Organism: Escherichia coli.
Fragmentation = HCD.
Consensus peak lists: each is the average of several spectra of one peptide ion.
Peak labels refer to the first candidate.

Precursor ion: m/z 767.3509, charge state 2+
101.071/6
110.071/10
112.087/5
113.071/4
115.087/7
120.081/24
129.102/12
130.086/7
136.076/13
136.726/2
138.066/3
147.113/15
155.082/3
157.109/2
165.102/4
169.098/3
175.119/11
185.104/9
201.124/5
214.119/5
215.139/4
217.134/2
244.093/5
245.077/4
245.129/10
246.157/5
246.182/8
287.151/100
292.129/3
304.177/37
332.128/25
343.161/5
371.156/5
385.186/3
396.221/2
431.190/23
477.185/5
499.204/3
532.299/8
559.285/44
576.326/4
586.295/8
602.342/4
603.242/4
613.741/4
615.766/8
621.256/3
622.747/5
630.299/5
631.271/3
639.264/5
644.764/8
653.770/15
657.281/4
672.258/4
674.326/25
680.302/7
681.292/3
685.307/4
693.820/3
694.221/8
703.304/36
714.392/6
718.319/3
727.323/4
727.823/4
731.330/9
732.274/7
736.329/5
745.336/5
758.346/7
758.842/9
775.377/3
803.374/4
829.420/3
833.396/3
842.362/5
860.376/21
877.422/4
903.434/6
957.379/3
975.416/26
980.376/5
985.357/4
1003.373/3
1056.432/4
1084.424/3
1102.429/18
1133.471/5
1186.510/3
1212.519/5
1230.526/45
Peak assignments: {"101.071": "Imm-Q", "112.087": "Imm-R-NH3", "120.081": "Imm-F", "136.076": "Imm-Y", "155.082": "int(PG)", "169.098": "y1", "245.077": "int(DE)", "287.151": "b2-NH3", "292.129": "int(YQ)", "304.177": "b2", "371.156": "int(PGTD)", "396.221": "y3", "615.766": "y11++", "674.326": "b6", "685.307": "y12-NH3++", "693.820": "y12++", "731.330": "y6", "758.346": "p-H2O++", "758.842": "p-NH3++", "775.377": "a7", "803.374": "b7", "975.416": "b9", "1133.471": "y10", "1212.519": "y11-H2O", "1230.526": "y11"}
Top hit: FRPGTDEGDYQVK, carrying a sodium ion in place of a proton (+21.982 Da) at an undetermined site, confident, 99%
Source protein: Translation initiation factor IF-3 (infC, P0A707)